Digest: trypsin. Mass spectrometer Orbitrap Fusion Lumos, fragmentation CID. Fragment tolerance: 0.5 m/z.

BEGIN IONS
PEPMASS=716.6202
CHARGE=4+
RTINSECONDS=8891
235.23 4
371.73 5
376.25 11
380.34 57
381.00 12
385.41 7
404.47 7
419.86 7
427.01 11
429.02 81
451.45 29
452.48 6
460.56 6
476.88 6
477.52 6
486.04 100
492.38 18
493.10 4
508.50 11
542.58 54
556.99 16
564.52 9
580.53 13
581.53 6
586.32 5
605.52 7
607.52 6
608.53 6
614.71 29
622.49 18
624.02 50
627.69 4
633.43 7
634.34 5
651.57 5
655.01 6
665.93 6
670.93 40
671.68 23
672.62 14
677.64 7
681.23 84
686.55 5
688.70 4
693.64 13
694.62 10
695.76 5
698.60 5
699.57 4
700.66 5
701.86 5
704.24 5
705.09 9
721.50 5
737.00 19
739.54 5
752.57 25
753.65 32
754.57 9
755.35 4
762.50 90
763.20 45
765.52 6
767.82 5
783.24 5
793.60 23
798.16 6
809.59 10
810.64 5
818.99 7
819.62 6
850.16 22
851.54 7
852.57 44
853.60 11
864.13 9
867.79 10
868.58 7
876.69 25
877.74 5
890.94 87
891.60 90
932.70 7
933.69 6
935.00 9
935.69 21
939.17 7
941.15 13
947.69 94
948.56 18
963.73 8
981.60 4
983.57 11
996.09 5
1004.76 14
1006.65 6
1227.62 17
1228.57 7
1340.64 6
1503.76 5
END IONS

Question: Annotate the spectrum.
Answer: {"y1+": 451.45, "y2+": 508.50, "y3+": 622.49, "y4++": 380.34, "y5++": 429.02, "y6++": 486.04, "y7++": 542.58, "y8++": 624.02, "y9++": 681.23, "y10++": 762.50, "y11++": 818.99, "y12++": 876.69, "y13++": 941.15, "y14++": 1006.65, "b1+": 404.47, "b4+": 753.65, "b5+": 852.57, "b5++": 427.01, "b6+": 983.57, "b6++": 492.38, "b7++": 556.99, "b8+": 1227.62, "b9+": 1340.64, "b9++": 670.93, "b10+": 1503.76, "b10++": 752.57, "b11++": 809.59, "b12++": 890.94, "b13++": 947.69, "b14++": 1004.76, "y12-H2O++": 867.79, "a1+": 376.25, "y1+ isotope": 452.48, "b4+ isotope": 754.57, "b5+ isotope": 853.60, "b8+ isotope": 1228.57}

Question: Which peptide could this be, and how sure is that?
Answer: [TMTpro]-VFSDVMEDLYNYINPHNGK[TMTpro], probability 99%

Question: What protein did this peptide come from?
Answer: Ribonucleoside-diphosphate reductase large subunit (RRM1, P23921), residues 93 to 111.

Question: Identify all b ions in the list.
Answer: b1, b4, b5, b6, b7, b8, b9, b10, b11, b12, b13 and b14.

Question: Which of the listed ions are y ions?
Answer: y1, y2, y3, y4, y5, y6, y7, y8, y9, y10, y11, y12, y13 and y14.